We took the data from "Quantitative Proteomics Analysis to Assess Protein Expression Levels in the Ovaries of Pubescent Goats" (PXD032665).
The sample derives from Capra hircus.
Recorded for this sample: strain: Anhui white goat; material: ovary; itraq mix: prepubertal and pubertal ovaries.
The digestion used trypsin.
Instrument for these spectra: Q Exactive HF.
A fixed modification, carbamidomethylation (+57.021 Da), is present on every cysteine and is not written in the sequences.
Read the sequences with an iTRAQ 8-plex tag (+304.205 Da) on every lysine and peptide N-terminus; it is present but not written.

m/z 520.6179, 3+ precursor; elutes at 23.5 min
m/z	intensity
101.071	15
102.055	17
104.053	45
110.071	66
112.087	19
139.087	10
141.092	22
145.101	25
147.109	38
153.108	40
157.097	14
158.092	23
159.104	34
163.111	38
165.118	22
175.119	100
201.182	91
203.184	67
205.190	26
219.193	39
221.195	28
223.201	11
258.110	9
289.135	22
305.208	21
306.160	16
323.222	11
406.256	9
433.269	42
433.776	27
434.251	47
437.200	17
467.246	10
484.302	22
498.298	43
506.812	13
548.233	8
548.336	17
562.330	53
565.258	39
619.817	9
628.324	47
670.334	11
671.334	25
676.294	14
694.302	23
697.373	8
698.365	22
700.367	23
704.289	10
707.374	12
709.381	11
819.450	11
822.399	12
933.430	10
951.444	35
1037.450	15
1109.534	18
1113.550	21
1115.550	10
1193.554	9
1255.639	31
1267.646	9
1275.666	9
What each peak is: {"175.119": "y1 +R", "306.160": "y2 +M", "437.200": "y3 +M", "565.258": "y4 +Q", "694.302": "y5 +E", "434.251": "b1 +E", "433.776": "b2^2 +K", "498.298": "b3^2 +E", "562.330": "b4^2 +Q", "158.092": "y1-NH3", "289.135": "y2-NH3", "548.233": "y4-NH3", "676.294": "y5-H2O", "406.256": "a1", "101.071": "imm Q", "102.055": "imm E", "104.053": "imm M", "112.087": "imm R-NH3"}
Call: EKEQMMR
ID confidence: confident
Other contenders: none close
Precursor error: -6.5 ppm; Cleavages seen: 6 of 6; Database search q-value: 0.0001; Residues the ladder does not order: none